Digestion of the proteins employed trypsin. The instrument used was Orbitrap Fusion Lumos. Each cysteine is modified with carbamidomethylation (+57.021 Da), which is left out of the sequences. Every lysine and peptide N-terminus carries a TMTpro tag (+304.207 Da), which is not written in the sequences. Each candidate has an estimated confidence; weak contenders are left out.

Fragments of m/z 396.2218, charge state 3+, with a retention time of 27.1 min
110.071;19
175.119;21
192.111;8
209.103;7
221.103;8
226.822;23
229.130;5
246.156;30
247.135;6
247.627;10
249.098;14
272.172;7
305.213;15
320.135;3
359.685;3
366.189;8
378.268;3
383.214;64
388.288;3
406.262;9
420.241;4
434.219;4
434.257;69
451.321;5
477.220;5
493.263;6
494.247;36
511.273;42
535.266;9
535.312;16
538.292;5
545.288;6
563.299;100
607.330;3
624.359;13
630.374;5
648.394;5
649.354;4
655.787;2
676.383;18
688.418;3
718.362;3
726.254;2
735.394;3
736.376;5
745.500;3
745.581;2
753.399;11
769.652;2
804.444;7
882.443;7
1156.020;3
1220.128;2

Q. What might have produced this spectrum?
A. EELQHAR
Conf.: 99%

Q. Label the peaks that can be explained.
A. immonium H = 110.07, y1 = 175.12, y3^2+ = 192.11, internal HA = 209.10, y2-NH3 = 229.13, y2 = 246.16, y4-NH3^2+ = 247.63, cleaved tag = 305.21, y3-NH3 = 366.19, y3 = 383.21, a1 = 406.26, b1 = 434.26, y4-H2O = 493.26, y4-NH3 = 494.25, y4 = 511.27, b2-H2O = 545.29, b2 = 563.30, y5-NH3 = 607.33, y5 = 624.36, a3 = 648.39, b3 = 676.38, y6-H2O = 735.39, y6-NH3 = 736.38, y6 = 753.40, b4 = 804.44

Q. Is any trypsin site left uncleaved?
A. Missed cleavages: none.

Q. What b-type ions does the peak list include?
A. b1, b2, b3 and b4.

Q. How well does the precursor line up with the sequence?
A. From the calculated m/z, 396.2215, an error of +0.8 ppm follows.

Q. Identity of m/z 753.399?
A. m/z 753.399 represents y6, namely the last 6 residues (ELQHAR), charge 1+.